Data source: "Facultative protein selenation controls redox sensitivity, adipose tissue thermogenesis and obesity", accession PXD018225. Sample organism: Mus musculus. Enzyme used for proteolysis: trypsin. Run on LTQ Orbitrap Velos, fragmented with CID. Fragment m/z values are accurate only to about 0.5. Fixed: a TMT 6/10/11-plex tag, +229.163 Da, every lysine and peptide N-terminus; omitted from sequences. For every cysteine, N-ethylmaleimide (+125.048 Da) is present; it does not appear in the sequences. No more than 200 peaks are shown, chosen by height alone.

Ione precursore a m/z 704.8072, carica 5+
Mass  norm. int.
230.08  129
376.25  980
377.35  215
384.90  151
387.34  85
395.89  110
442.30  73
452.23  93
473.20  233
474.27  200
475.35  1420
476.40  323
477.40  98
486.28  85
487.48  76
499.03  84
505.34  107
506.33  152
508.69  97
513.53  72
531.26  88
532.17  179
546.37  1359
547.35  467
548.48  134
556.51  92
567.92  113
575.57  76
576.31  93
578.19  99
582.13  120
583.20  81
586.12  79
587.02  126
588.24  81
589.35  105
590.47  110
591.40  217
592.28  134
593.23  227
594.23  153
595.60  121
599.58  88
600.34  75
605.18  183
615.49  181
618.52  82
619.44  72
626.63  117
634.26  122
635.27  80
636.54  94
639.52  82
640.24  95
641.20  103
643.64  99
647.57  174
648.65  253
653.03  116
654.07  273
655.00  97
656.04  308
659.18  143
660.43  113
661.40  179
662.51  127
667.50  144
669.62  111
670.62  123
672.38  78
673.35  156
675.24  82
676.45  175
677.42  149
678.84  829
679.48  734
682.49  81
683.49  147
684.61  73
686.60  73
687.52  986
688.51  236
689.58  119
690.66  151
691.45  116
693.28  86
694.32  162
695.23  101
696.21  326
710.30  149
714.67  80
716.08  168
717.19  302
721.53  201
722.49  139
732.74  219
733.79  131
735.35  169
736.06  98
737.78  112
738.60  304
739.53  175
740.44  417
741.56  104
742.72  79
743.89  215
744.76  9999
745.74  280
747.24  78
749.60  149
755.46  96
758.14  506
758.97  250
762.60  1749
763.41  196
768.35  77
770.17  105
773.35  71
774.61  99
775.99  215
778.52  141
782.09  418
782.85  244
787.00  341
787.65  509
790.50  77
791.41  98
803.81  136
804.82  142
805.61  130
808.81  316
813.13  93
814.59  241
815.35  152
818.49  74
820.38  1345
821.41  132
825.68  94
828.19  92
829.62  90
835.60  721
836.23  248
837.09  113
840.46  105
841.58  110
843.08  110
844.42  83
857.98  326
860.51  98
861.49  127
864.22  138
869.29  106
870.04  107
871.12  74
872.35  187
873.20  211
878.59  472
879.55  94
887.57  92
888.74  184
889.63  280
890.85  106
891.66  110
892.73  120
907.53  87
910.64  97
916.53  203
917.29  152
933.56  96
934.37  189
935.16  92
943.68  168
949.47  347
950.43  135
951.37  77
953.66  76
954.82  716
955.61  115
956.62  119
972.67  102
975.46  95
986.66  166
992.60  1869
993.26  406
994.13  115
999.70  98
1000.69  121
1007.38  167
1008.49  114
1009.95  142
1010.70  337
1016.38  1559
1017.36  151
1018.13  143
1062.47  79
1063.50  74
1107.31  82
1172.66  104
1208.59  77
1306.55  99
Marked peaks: 992.60 b18^3, 1016.38 y7 or b19^3, 475.35 y2, 546.37 y3, 820.38 y15^3, 687.52 y8^2, 376.25 y1, 547.35 y3+i, 949.47 b5, 476.40 y2+i, 593.23 b3, 377.35 y1+i, 721.53 b4, 950.43 b5+i
Best match: YISQCIDEIKQELKQDNIAVK
Estimated confidence: 99%
Could also be: nothing close
Modified residues: only the fixed ones
Chemical formula: C146[13C]16H267N33[15N]4O46S
Error: +4.7 ppm
Share of listed intensity explained: 22%
Order not fixed by the main ion series: Y1-S3, D7-L13, K14-I18